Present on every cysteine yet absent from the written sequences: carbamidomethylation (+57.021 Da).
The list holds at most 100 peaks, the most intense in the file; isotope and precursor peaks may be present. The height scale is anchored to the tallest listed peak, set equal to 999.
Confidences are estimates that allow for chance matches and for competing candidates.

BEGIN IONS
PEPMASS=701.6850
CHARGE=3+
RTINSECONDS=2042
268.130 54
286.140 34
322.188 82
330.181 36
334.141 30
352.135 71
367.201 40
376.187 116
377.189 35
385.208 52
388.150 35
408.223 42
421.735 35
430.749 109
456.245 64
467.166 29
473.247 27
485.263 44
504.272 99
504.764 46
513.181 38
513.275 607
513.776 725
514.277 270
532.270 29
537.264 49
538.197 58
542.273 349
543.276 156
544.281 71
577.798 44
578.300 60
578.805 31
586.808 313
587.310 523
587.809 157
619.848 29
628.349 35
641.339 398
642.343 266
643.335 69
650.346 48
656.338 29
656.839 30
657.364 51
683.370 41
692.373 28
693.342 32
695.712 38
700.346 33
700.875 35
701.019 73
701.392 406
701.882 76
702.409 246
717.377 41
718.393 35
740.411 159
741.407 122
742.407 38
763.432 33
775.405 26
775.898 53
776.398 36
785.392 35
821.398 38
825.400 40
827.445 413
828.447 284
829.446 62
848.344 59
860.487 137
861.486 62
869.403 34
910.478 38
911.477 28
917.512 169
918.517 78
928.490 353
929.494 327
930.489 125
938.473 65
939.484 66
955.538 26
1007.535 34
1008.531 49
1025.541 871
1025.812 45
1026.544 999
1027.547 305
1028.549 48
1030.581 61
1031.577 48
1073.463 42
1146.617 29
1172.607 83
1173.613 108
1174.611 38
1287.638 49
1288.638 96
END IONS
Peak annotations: y4 408.223, y5 +E 537.264, y6 +L 650.346, y7 +L 763.432, y8 +P 860.487, y8^2 430.749, y9 +G 917.512, y10 +L 1030.581, y12^2 +PQ 628.349, b7 848.344, b9 +PQ 1073.463, y8-H2O^2 421.735, y12-NH3^2 619.848, y8+i 861.486, y9+i 918.517, y10+i 1031.577
Best candidate: WNTTTEDPQLGPLLEGFGK [probable]
PTMs: none
Precursor mass error: +0.5 ppm
Matched intensity: 8%
Bonds covered: 8 of 18
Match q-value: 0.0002
Neutral mass: 2102.033 Da
Stretches of unproven order: W1-D7, P8-Q9, G16-K19
Probably co-isolated: LDFPTSVVGYFR/2 at m/z 700.86, with y2 322.188, b3 376.187, y4 542.273, y5 641.339, y6 740.411, y8 928.490, y9 1025.541, y10 1172.607, y11 1287.638

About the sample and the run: In terms of species, the sample is from Myxococcus xanthus. Conditions of this sample: material: cells; treatment: biotin 100 µM and cephalexin 35 µg/ml; time: 4 h; medium: 1% CTT liquid medium; extract: streptavidin enrichment of biotinylated proteins, on-bead tryptic digest. The protease here was trypsin. MS2 spectra: HCD, acquired on Orbitrap Exploris 480.